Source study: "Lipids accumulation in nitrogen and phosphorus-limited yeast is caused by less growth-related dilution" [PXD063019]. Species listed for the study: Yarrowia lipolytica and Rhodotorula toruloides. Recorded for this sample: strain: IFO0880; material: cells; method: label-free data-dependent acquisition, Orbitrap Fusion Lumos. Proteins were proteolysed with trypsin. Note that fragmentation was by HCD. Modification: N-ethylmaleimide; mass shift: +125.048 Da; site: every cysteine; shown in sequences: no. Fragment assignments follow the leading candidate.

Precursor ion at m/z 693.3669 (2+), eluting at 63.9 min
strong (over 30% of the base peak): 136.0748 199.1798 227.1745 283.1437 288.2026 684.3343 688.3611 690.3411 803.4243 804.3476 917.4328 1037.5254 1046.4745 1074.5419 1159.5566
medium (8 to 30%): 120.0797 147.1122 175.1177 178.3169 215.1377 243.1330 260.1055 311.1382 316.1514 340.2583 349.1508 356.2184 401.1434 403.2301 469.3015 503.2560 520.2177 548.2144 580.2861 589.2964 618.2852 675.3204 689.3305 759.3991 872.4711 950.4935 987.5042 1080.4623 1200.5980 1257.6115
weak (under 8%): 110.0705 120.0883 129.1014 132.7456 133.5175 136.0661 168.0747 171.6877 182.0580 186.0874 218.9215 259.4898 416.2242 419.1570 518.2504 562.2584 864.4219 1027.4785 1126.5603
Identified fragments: 175.1177 y1, 199.1798 a2, 215.1377 int IE-CO, 227.1745 b2, 243.1330 int IE, 340.2583 b3, 356.2184 int LIE, 416.2242 y4, 469.3015 b4, 503.2560 y5, 580.2861 y11²⁺, 618.2852 y6, 804.3476 y8, 917.4328 y9, 1046.4745 y10, 1159.5566 y11
Possible sequences: {"LLIEIDADSGPSR": 0.99}
Chemical formula: C59H100N16O22; Calculated mass: 1384.7198 Da; Precursor mass error: -0.4 ppm; Intensity explained: 42%; Bond coverage: 8 of 12
Apparently also in the isolation window: QGYSFLTADDIR (2+), giving 186.0874 b2, 288.2026 y2, 349.1508 b3, 403.2301 y3, 589.2964 y5, 690.3411 y6, 803.4243 y7, 950.4935 y8, 1037.5254 y9, 1257.6115 y11